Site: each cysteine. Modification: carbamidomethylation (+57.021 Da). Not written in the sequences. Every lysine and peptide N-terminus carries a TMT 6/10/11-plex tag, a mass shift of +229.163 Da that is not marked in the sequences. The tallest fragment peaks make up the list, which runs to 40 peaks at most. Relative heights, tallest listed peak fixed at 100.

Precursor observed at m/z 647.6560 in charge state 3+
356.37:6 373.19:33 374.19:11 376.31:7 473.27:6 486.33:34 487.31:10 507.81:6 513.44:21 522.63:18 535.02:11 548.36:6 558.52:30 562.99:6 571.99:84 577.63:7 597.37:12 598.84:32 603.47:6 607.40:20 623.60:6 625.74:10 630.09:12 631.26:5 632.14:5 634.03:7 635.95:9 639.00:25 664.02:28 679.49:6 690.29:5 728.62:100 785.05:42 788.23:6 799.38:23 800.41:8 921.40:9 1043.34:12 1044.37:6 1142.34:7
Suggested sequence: FDS(ph)EPSAVALELPTR (fair); alternatively FDSEPS(ph)AVALELPTR (speculative)
The peaks do not settle the modification site.
Protein: Protein SON (SON, P18583); Position in protein: 158-172; Precursor neutral mass: 1939.946 Da
Matched peaks (first sequence):
356.37 6 unknown
373.19 33 y(3)
374.19 11 y(3) isotope
376.31 7 unknown
473.27 6 b(7)-98^2
486.33 34 y(4)
487.31 10 y(4) isotope
507.81 6 unknown
513.44 21 b(7)-18^2
522.63 18 b(8)-98^2 or b(7)^2
535.02 11 unknown
548.36 6 unknown
558.52 30 b(9)-98^2
562.99 6 unknown
571.99 84 b(8)^2
577.63 7 y(11)^2
597.37 12 y(5)-18
598.84 32 unknown
603.47 6 unknown
607.40 20 b(9)^2
623.60 6 unknown
625.74 10 unknown
630.09 12 unknown
631.26 5 unknown
632.14 5 unknown
634.03 7 unknown
635.95 9 unknown
639.00 25 unknown
664.02 28 b(10)^2
679.49 6 b(11)-98^2
690.29 5 b(4)-98
728.62 100 b(11)^2 or y(6)
785.05 42 b(12)^2
788.23 6 b(4)
799.38 23 y(7)
800.41 8 y(7) isotope
921.40 9 unknown
1043.34 12 b(7)
1044.37 6 unknown
1142.34 7 b(8)

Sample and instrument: Organism(s): Homo sapiens. Recorded for this sample: strain: HEK293T; material: cells; extract: phosphopeptide enrichment (Fe-NTA); fraction: 5. The protease used was trypsin. Mass spectrometer: Orbitrap Fusion Lumos. Fragmentation method: CID. Low-resolution MS/MS; allow 0.5 m/z on fragment masses.